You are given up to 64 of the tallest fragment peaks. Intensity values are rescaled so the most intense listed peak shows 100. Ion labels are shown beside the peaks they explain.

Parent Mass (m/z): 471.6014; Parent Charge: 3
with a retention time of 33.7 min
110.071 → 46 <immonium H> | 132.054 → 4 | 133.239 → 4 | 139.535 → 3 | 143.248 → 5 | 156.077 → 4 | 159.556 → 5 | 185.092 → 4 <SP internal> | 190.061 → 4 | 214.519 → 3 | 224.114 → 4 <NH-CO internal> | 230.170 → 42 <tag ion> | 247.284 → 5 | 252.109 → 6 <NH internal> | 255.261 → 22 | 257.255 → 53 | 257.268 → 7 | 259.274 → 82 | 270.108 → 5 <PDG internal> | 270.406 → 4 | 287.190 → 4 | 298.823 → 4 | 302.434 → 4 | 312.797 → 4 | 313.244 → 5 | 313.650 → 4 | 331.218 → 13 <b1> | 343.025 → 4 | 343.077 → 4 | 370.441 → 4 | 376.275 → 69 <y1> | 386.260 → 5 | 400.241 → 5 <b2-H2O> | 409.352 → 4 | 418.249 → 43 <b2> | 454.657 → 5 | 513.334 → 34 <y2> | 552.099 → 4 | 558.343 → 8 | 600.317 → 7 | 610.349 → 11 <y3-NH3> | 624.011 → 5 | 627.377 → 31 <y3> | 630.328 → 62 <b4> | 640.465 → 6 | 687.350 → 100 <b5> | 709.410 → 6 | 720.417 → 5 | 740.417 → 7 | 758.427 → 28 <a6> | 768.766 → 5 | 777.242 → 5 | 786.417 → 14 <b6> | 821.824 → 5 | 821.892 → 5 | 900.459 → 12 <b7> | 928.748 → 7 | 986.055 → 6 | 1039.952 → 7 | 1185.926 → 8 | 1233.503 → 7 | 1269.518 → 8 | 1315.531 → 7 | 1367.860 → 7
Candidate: (tmt)-TSPDGVNHK(tmt) (99%)
Chemical formula: C55[13C]8H103N15[15N]2O19 | Monoisotopic mass: 1411.7825 Da | Precursor error: -0.1 ppm | Matched intensity: 58% | Cleavages seen: 7 of 8 | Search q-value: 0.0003 | Neutral mass: 1411.782 Da | Residues whose order the peaks leave open: P3-D4

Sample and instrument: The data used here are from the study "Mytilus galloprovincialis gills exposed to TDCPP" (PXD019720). Sample organism: Mytilus galloprovincialis. Sample details: run type: fraction series; material: gills; mixed conditions: control, solvent control (acetone) and TDCPP 10 µg/L at 7 and 28 days; extract: high pH reversed-phase peptide fraction; fraction: fraction 6. The peptides come from proteins digested with trypsin. The spectra were recorded on LTQ Orbitrap Elite.